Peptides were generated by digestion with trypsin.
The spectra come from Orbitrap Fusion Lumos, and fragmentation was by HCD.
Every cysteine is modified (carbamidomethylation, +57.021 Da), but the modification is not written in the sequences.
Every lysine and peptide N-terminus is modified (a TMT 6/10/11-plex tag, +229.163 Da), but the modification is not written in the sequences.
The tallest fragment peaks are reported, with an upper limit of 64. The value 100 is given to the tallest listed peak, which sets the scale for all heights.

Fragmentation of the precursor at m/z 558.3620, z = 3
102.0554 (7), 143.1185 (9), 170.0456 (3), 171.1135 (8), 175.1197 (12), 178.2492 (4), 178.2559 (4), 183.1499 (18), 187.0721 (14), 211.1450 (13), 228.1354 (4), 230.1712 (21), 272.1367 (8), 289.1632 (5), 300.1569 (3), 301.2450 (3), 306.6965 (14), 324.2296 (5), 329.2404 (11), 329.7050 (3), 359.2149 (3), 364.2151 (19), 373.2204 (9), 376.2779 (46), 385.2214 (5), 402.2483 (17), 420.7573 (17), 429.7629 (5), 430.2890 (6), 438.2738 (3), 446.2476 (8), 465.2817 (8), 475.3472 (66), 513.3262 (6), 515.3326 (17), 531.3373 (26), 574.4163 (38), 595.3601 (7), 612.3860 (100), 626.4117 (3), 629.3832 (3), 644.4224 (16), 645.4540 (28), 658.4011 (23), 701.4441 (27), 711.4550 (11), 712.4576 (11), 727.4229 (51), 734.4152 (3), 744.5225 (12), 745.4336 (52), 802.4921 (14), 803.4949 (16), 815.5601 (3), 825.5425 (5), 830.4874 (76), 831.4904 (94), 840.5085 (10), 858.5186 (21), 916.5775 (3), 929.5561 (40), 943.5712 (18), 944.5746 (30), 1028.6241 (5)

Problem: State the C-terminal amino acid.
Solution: K (lysine).

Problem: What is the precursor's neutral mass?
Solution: Neutral mass: 1672.064 Da; formula: (m/z − 1.00728) × 3.

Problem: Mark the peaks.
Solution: 376.2779 y1, 475.3472 y2, 574.4163 y3, 645.4540 y4, 744.5225 y5, 815.5601 y6, 359.2149 b1, 446.2476 b2, 658.4011 b4, 745.4336 b5, 858.5186 b6, 929.5561 b7, 1028.6241 b8, 727.4229 b5-H2O, 840.5085 b6-H2O, 531.3373 a3, 102.0554 imm. E, 230.1712 cleaved tag

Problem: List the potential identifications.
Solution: ESLVSLAVAVVK
Estimated confidence: 99%

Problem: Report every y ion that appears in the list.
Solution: y1, y2, y3, y4, y5 and y6.

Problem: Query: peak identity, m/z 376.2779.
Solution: The annotation at m/z 376.2779 is y1, which stands for the last residue (K), charge 1+.

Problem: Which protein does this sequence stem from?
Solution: Uncharacterized protein (Dhaf_1041, B8FZM7), residues 56 to 67.